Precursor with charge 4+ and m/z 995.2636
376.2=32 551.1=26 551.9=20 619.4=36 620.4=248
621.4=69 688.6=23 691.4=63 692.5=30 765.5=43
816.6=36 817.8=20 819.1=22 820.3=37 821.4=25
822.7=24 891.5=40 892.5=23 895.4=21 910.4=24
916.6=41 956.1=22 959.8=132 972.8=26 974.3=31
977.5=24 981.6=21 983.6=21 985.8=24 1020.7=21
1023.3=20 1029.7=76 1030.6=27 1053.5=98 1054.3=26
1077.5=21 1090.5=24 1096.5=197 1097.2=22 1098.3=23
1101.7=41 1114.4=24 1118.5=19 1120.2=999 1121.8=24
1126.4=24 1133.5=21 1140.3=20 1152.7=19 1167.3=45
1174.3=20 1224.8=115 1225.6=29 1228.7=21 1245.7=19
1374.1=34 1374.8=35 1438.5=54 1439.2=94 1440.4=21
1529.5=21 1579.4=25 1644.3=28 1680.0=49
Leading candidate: [TMT6plex]-RIEVEQALAHPYLEQYYDPSDEPIAEAPFK[TMT6plex] isolated at M+1
Estimated confidence: 35%
Annotation: {"376.2": "y1", "620.4": "y3", "621.4": "y3 iso1", "691.4": "y4", "692.5": "y4 iso1", "765.5": "y12++", "819.1": "b12++", "891.5": "y6", "892.5": "y6 iso1", "959.8": "b22+++", "1053.5": "b25+++", "1096.5": "b26+++", "1101.7": "y8", "1120.2": "b27+++", "1167.3": "b17++", "1224.8": "b18++", "1579.4": "b25++"}

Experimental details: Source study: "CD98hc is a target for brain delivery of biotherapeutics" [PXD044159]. Taxon: Homo sapiens. Proteins were digested with trypsin. The instrument was Orbitrap Fusion, and the fragmentation method was CID. Expect fragment mass errors of up to 0.5 m/z.